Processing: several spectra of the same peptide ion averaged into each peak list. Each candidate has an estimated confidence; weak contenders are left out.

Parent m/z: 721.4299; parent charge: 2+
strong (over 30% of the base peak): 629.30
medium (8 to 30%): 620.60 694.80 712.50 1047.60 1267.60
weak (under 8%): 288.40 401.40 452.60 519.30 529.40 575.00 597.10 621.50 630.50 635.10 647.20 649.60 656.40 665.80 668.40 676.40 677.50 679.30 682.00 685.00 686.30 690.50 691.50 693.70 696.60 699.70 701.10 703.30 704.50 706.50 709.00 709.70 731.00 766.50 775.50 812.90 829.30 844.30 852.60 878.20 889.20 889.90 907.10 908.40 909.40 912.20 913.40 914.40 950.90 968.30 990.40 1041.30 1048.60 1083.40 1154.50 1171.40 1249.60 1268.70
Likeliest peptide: LAPIGTNVFQLIR
Estimated confidence: 99%
Modifications: none; Theoretical neutral mass: 1440.8453 Da; Share of listed intensity explained: 57%; Backbone bonds with an ion: 6 of 12; Source protein: DNA-directed RNA polymerase III subunit rpc1 (rpc1, O94666); Residues: 1366-1378; Protein's organism: Schizosaccharomyces pombe; Stretches of unproven order: L1-A2, P3-I4, G5-V8, Q10-L11
Fragment matches: 529.40 -> y4, 620.60 -> y11-H2O++, 629.30 -> y11++, 676.40 -> y5, 677.50 -> y5 M+1, 712.50 -> precursor-H2O++, 766.50 -> b8, 913.40 -> b9, 1047.60 -> y9, 1048.60 -> y9 M+1, 1154.50 -> b11, 1267.60 -> b12, 1268.70 -> b12 M+1

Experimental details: The sample comes from Schizosaccharomyces pombe. Fragmentation method: CID. Fragment m/z values are accurate only to about 0.5.